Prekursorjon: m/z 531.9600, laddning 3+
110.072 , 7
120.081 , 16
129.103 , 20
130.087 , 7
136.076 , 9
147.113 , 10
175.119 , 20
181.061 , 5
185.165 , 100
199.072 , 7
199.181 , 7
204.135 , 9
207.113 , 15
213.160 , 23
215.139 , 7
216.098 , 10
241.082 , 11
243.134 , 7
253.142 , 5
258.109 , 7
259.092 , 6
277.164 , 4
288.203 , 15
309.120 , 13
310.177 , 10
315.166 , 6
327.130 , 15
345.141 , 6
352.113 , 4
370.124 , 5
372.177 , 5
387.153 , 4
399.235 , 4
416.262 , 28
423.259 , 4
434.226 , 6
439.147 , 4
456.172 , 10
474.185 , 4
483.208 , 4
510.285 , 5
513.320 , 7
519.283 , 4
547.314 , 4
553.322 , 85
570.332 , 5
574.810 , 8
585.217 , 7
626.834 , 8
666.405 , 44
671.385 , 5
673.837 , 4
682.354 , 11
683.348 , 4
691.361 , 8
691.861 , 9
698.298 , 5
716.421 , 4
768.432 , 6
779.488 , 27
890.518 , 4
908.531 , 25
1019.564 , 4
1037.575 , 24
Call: VIESQEELIHQLR
Confidence: secure
PTMs: none
Calculated mass: 1592.8522 Da
Intensity explained: 70%
Marked peaks: 175.119 y1 +R, 288.203 y2 +L, 416.262 y3 +Q, 553.322 y4 +H, 277.164 y4++, 666.405 y5 +I, 779.488 y6 +L, 908.531 y7 +E, 1037.575 y8 +E, 626.834 y10++ +SQ, 691.361 y11++ +E, 213.160 b2 +VI, 399.235 y3-NH3, 890.518 y7-H2O, 1019.564 y8-H2O, 510.285 y8-H2O++, 574.810 y9-NH3++, 682.354 y11-H2O++, 185.165 a2, 215.139 int(IE-CO), 216.098 int(SQ), 241.082 int(EE-H2O), 243.134 int(IE), 258.109 int(QE), 259.092 int(EE), 327.130 int(ESQ-H2O), 345.141 int(ESQ), 372.177 int(EEL), 387.153 int(QEE), 474.185 int(ESQE), 110.072 imm. H, 691.861 y11++ isotope

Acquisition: Sample organism: Homo sapiens. The method of fragmentation was HCD.